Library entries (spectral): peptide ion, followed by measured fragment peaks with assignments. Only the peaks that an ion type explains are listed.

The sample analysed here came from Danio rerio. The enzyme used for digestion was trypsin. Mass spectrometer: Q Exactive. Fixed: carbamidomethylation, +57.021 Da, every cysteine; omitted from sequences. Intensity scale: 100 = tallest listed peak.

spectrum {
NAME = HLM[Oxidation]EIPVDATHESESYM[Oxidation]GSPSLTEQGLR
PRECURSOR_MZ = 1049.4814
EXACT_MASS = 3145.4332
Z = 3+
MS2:
223.154=66 [a2]
251.150=89 [b2]
345.224=11 [y3]
390.168=18 [internal-LM[Oxidation]E]
527.232=25 [b4]
576.312=19 [b5-CH4SO]
612.316=19 [a5]
640.309=58 [b5]
695.324=23 [b12²⁺]
703.369=16 [y6]
738.841=21 [b13²⁺]
816.455=16 [y7]
837.889=19 [b15-H2O²⁺]
1000.540=100 [y9]
1022.492=16 [b9]
1028.148=18 [p-CH4SO³⁺]
1087.564=19 [y10]
1105.523=15 [b10-H2O]
1123.539=21 [b10]
1144.599=63 [y11]
1227.638=29 [y12-CH4SO]
1245.554=11 [y23-NH3²⁺]
1254.080=30 [y23²⁺]
1291.633=22 [y12]
1390.686=19 [y13-CH4SO]
1454.698=12 [y13]
1477.719=27 [y14-CH4SO]
1541.729=24 [y14]
1670.788=11 [y15]
1693.809=20 [y16-CH4SO]
1757.802=16 [y16]
1822.840=12 [y17-CH4SO]
}
Confidence: 99%

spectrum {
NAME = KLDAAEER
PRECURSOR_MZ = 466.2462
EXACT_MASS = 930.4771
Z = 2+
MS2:
84.045=5 [imm. E-H2O]
84.081=100 [imm. K-NH3]
86.097=19 [imm. L/I]
101.108=10 [a1]
102.055=6 [imm. E]
112.087=4 [imm. R-NH3]
158.092=6 [y1-NH3]
175.119=32 [y1]
242.186=4 [b2]
304.161=14 [y2]
357.212=3 [b3]
457.241=5 [p-H2O²⁺]
457.731=13 [p-NH3²⁺]
504.243=6 [y4]
575.278=23 [y5]
690.304=36 [y6]
803.386=21 [y7]
}
Confidence: 99%

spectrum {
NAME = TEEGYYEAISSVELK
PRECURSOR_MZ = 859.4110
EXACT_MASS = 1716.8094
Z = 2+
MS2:
129.102=100 [y1-H2O]
130.086=22 [y1-NH3]
136.075=78 [imm. Y]
147.113=41 [y1]
203.102=51 [a2]
213.087=18 [b2-H2O]
231.097=62 [b2]
260.196=18 [y2]
314.172=20 [internal-EAI]
371.228=25 [y3-H2O]
575.341=15 [y5]
662.368=38 [y6]
775.450=24 [y7]
846.490=38 [y8]
975.533=34 [y9]
1138.598=53 [y10]
1301.650=15 [y11]
1358.687=19 [y12]
1487.712=14 [y13]
}
Confidence: 99%

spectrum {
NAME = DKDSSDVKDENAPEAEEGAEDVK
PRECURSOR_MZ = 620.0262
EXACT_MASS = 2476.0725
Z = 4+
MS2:
173.092=15 [internal-EA-CO]
201.087=23 [internal-EA]
226.118=23 [b2-H2O]
227.102=61 [b2-NH3]
244.128=17 [b2]
245.076=21 [internal-DE]
246.181=55 [y2]
298.140=34 [internal-APE]
341.145=12 [b3-H2O]
361.206=21 [y3]
373.134=13 [internal-GAED]
427.183=13 [internal-PEAE]
490.251=24 [y4]
561.291=18 [y5]
587.274=13 [y11²⁺]
617.263=20 [b11²⁺]
618.310=100 [y6]
644.271=28 [b12-NH3²⁺]
648.247=25 [b6]
652.784=66 [b12²⁺]
729.332=31 [y7-H2O]
747.343=78 [y7]
765.830=30 [b14²⁺]
858.394=15 [b8-NH3]
876.392=34 [y8]
947.430=34 [y9]
1076.476=15 [y10]
1304.563=20 [b12]
}
Confidence: 99%

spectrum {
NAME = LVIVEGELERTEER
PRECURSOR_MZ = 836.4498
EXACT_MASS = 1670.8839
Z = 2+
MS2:
175.119=64 [y1]
185.164=54 [a2]
213.159=84 [b2]
304.161=100 [y2]
326.243=46 [b3]
466.741=14 [y7²⁺]
534.251=16 [y4]
559.775=84 [y9²⁺]
673.325=11 [y5-NH3]
673.828=13 [y11²⁺]
690.353=16 [y5]
730.371=23 [y12²⁺]
802.361=11 [y6-NH3]
915.447=12 [y7-NH3]
1101.516=34 [y9-NH3]
1118.532=12 [y9]
1230.557=41 [y10-NH3]
1329.619=32 [y11-NH3]
1340.740=14 [a12]
1368.735=65 [b12]
1442.709=17 [y12-NH3]
}
Confidence: 99%

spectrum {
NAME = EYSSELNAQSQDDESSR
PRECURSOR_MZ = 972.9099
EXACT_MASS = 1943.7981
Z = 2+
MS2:
136.075=14 [imm. Y]
175.119=21 [y1]
199.071=26 [internal-SE-H2O]
216.098=16 [internal-QS]
217.082=13 [internal-SE]
265.118=36 [a2]
275.102=14 [b2-H2O]
293.114=12 [b2]
349.182=17 [y3]
362.134=16 [b3-H2O]
449.167=13 [b4-H2O]
478.227=29 [y4]
578.210=19 [b5-H2O]
593.249=30 [y5]
708.276=28 [y6]
836.348=16 [y7]
876.375=15 [b8-H2O]
923.367=100 [y8]
1034.396=28 [y9-NH3]
1051.421=44 [y9]
1122.464=72 [y10]
1236.506=83 [y11]
1349.603=41 [y12]
1478.641=15 [y13]
1565.672=11 [y14]
}
Confidence: 99%